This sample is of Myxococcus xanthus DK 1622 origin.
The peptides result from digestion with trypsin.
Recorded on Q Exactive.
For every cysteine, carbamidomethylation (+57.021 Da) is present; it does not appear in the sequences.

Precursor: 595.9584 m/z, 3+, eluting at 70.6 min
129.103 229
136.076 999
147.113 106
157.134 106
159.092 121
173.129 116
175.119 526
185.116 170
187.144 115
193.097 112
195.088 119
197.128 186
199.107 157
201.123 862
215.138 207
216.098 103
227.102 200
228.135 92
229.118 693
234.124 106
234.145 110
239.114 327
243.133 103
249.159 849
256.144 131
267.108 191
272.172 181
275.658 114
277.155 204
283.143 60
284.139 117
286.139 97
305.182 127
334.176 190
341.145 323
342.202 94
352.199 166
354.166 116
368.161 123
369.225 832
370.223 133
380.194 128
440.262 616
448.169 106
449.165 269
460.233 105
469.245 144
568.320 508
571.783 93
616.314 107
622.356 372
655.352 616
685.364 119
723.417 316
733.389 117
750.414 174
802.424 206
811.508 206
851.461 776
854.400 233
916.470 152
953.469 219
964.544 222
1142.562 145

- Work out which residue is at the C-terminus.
  Arginine, written R.

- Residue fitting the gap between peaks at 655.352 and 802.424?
  Here the gap is 147.072, a match for phenylalanine (F) with its residue mass of 147.068.

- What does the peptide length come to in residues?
  It contains 15 residues.

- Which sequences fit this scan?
  1. YIGYFPENFSQAPPR (0.99)

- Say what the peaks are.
  136.076 -> Imm-Y, 175.119 -> y1, 185.116 -> y3++, 199.107 -> internal-PE-CO, 216.098 -> internal-SQ, 227.102 -> internal-PE, 249.159 -> a2, 272.172 -> y2, 277.155 -> b2, 334.176 -> b3, 341.145 -> internal-PEN, 352.199 -> y3-NH3, 368.161 -> internal-GYF, 369.225 -> y3, 440.262 -> y4, 568.320 -> y5, 571.783 -> y10++, 655.352 -> y6, 802.424 -> y7, 916.470 -> y8, 1142.562 -> y10

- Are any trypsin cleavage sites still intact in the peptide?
  Missed cleavages: none.